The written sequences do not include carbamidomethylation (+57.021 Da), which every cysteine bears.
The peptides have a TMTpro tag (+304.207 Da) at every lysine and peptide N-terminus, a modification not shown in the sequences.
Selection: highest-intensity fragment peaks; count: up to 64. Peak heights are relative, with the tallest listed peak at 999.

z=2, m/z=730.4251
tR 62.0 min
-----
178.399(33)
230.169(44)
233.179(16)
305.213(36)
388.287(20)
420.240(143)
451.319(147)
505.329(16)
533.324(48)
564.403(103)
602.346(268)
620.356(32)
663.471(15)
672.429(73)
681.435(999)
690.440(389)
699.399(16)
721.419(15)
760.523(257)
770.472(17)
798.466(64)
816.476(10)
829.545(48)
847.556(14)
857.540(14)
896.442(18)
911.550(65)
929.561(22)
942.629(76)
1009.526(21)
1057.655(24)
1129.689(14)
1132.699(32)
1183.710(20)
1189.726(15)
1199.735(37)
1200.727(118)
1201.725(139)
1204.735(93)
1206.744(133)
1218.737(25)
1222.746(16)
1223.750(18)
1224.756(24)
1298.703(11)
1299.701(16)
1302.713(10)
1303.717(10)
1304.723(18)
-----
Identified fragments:
  305.213 intact tag
  420.240 b1
  451.319 y1
  505.329 a2
  533.324 b2
  564.403 y2
  602.346 b3-H3PO4
  663.471 y3
  681.435 p-H3PO4(2+)
  699.399 b4-H3PO4
  721.419 p-H2O(2+)
  760.523 y4
  798.466 b5-H3PO4
  829.545 y5-H3PO4
  896.442 b5
  911.550 b6-H3PO4
  942.629 y6-H3PO4
  1009.526 b6
Possible identities: {"DIS(ph)PVLK": "strong", "DLS(ph)PVLK": "very weak"}
Chemical formula: C51[13C]14H113N10[15N]4O20P
Error: +0.8 ppm
Backbone bonds with an ion: 6 of 6
Order not shown by the fragments: none

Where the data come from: Sample from Homo sapiens. Sample details: extract: phosphopeptide enrichment (Fe-NTA). Protease for the digest: trypsin. Acquisition: HCD on Orbitrap Fusion Lumos.